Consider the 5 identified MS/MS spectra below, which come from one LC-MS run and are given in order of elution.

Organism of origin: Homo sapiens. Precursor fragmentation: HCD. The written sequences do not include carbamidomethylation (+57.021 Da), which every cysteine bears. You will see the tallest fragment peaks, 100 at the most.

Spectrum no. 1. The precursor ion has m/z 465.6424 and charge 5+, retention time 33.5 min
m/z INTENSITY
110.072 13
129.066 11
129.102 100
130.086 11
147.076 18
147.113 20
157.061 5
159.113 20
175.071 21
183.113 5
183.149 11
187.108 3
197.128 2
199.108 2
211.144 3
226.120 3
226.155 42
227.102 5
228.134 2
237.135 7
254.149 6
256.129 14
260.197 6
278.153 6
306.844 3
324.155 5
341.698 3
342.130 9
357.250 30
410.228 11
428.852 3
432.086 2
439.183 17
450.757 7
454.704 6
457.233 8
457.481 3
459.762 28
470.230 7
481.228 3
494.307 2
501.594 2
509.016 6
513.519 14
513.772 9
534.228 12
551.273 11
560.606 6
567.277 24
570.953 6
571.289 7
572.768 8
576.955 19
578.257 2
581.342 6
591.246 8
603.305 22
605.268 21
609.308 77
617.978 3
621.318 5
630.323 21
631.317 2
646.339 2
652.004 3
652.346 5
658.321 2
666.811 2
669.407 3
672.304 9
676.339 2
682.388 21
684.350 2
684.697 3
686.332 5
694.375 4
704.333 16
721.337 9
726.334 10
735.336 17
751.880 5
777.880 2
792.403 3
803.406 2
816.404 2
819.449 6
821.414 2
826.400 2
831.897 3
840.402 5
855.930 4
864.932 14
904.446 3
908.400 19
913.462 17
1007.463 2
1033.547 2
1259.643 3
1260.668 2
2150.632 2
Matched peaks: 147.113: y1; 260.197: y2; 357.250: y3; 494.307: y4; 581.342: y5; 682.388: y6; 341.698: y6++; 228.134: y6+++; 819.449: y7; 410.228: y7++; 459.762: y8++; 306.844: y8+++; 1033.547: y9; 1259.643: y11; 630.323: y11++; 694.375: y12++; 751.880: y13++; 501.594: y13+++; 816.404: y14++; 864.932: y15++; 576.955: y15+++; 913.462: y16++; 609.308: y16+++; 652.004: y17+++; 684.350: y18+++; 175.071: b2; 646.339: b12++; 129.102: y1-H2O; 130.086: y1-NH3; 450.757: y8-H2O++; 621.318: y11-H2O++; 855.930: y15-H2O++; 904.446: y16-H2O++; 157.061: b2-H2O; 256.129: b3-H2O; 147.076: a2; 159.113: int(SV-CO); 183.149: int(PL-CO); 187.108: int(SV); 197.128: int(VP); 199.108: int(PE-CO); 211.144: int(PL); 226.155: int(PK); 227.102: int(PE); 237.135: int(VH); 324.155: int(PPE); 342.130: int(PED); 439.183: int(PPED); 567.277: int(PPEDK); 578.257: int(PEDVH); 110.072: immonium H
Proposed sequence: SSVPKPPEDKPEDVHTSHPLK, 99%
PTMs: none
Error: -2.2 ppm
Share of listed intensity explained: 67%
Bonds covered: 18 of 20
Order not shown by the fragments: P11-E12

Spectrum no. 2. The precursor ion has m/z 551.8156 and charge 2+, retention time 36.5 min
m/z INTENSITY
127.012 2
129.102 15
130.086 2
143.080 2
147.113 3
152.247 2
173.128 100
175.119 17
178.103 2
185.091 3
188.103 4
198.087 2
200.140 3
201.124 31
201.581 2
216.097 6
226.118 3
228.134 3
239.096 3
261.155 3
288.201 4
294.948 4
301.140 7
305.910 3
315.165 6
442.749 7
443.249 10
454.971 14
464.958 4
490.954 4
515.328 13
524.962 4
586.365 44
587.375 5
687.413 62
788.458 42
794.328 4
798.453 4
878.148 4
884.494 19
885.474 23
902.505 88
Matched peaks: 175.119: y1; 288.201: y2; 515.328: y4; 586.365: y5; 687.413: y6; 788.458: y7; 902.505: y8; 201.124: b2; 315.165: b3; 884.494: y8-H2O; 885.474: y8-NH3; 442.749: y8-H2O++; 173.128: a2; 188.103: int(NT-CO); 198.087: int(NT-H2O); 200.140: int(LN-CO); 216.097: int(NT); 228.134: int(LN)
Proposed sequence: SLNTTANLIR, 99%
PTMs: none
Error: +2.2 ppm
Share of listed intensity explained: 81%
Bonds covered: 7 of 9
Order not shown by the fragments: S1-L2, N7-L8

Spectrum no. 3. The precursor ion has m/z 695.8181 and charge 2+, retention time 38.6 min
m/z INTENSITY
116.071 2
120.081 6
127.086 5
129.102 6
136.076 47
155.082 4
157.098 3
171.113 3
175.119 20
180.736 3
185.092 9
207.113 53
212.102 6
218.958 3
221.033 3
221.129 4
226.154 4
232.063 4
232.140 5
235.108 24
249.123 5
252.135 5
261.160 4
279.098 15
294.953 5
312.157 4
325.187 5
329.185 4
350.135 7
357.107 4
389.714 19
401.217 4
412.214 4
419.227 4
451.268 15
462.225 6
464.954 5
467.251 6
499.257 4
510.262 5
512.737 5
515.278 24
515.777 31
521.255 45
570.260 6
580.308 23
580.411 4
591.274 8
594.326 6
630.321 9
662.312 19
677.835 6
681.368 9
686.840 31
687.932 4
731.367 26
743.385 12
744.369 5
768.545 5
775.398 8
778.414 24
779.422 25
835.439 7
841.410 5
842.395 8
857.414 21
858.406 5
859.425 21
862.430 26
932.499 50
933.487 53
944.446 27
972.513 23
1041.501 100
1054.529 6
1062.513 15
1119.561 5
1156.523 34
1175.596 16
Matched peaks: 175.119: y1; 451.268: y3; 580.308: y4; 857.414: y6; 944.446: y7; 1041.501: y8; 521.255: y8++; 1156.523: y9; 235.108: b2; 350.135: b3; 512.737: y8-NH3++; 570.260: y9-NH3++; 207.113: a2; 136.076: immonium Y
Proposed sequence: AYDPSNYEYLR, 99%
PTMs: none
Error: +1.1 ppm
Share of listed intensity explained: 39%
Bonds covered: 7 of 10
Order not shown by the fragments: A1-Y2, N6-Y7, Y9-L10

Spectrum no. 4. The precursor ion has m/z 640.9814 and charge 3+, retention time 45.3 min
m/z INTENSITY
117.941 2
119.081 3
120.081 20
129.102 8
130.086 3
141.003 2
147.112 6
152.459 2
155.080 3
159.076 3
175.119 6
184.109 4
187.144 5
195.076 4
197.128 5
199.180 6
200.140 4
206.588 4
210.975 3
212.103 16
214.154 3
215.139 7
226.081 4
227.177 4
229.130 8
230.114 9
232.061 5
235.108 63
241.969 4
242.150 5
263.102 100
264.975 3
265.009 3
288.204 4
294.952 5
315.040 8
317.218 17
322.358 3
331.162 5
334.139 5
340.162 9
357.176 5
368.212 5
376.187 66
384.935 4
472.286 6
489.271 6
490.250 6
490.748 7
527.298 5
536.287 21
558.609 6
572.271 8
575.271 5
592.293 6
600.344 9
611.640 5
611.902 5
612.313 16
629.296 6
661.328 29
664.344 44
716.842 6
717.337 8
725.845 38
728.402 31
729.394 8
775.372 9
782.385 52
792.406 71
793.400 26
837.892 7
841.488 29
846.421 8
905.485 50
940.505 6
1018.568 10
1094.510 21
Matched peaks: 147.112: y1; 317.218: y3; 368.212: y6++; 490.250: y8++; 1094.510: y9; 661.328: y11++; 725.845: y12++; 782.385: y13++; 846.421: y14++; 230.114: b3; 129.102: y1-H2O; 130.086: y1-NH3; 716.842: y12-H2O++; 717.337: y12-NH3++; 837.892: y14-NH3++; 212.103: b3-H2O; 340.162: b4-H2O; 357.176: int(IEN); 120.081: immonium F; 490.748: y8++ isotope
Proposed sequence: AGTQIENIDEDFRDGLK, 90%
PTMs: none
Error: -0.1 ppm
Share of listed intensity explained: 27%
Bonds covered: 9 of 16
Order not shown by the fragments: A1-T3, N7-I8, E10-D11, F12-D14, G15-L16

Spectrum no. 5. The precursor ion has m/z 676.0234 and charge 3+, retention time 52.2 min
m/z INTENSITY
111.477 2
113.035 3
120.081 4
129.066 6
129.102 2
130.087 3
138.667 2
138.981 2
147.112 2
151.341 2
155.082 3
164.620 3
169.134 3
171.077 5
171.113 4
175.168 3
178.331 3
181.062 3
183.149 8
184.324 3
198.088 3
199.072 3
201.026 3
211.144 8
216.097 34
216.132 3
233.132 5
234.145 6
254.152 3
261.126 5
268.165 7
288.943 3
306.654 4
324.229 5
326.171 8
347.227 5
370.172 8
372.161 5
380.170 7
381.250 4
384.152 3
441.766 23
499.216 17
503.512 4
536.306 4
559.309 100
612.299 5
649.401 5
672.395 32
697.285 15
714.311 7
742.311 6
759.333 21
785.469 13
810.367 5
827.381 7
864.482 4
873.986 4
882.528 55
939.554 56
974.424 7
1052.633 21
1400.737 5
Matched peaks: 147.112: y1; 234.145: y2; 347.227: y3; 559.309: y5; 672.395: y6; 785.469: y7; 882.528: y8; 441.766: y8++; 939.554: y9; 1052.633: y10; 216.097: b2; 714.311: b7; 827.381: b8; 974.424: b9; 129.102: y1-H2O; 130.087: y1-NH3; 216.132: y2-H2O; 198.088: b2-H2O; 199.072: b2-NH3; 697.285: b7-NH3; 810.367: b8-NH3; 155.082: int(GP); 171.113: int(IG); 183.149: int(PL-CO); 211.144: int(PL); 233.132: int(IM[+15.9949]-CO); 261.126: int(IM[+15.9949]); 268.165: int(IGP); 324.229: int(PLL); 326.171: int(LPD); 370.172: int(NPTG); 381.250: int(IGPL); 499.216: int(PTGNE); 536.306: int(PLLPD); 612.299: int(PTGNEI)
Proposed sequence: TNPTGNEIM[+15.9949]IGPLLPDISK, 99%
PTMs: oxidation on M9
Error: +1.5 ppm
Share of listed intensity explained: 80%
Bonds covered: 12 of 18
Order not shown by the fragments: T1-N2, P3-E7, P15-D16